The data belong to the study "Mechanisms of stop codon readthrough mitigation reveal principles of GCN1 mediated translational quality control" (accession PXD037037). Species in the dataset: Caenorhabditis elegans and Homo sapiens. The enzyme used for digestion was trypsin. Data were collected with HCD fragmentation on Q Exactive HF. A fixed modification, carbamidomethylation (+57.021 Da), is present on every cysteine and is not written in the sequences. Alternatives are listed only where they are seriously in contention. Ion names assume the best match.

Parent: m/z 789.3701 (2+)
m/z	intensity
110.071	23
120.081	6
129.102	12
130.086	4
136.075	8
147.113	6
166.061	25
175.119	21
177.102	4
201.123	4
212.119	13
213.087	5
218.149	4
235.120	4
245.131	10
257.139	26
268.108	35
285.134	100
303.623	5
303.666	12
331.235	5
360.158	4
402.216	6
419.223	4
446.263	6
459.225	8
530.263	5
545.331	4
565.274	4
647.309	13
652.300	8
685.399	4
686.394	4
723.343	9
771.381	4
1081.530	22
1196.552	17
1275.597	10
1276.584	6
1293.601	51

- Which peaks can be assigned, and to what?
  175.119  y1+ +R
565.274  y5+
652.300  y6+ +S
723.343  y7+ +A
1081.530  y11+
1196.552  y12+ +N(deam)
1293.601  y13+ +P
647.309  y13++
285.134  b2+ +FH
1275.597  y13-H2O+
1276.584  y13-NH3+
257.139  a2+
213.087  internal-PN(deam)
235.120  internal-HP
110.071  H immonium
120.081  F immonium

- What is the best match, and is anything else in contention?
  FHPN(deam)GSTLASAGFDR (almost certain, 99%)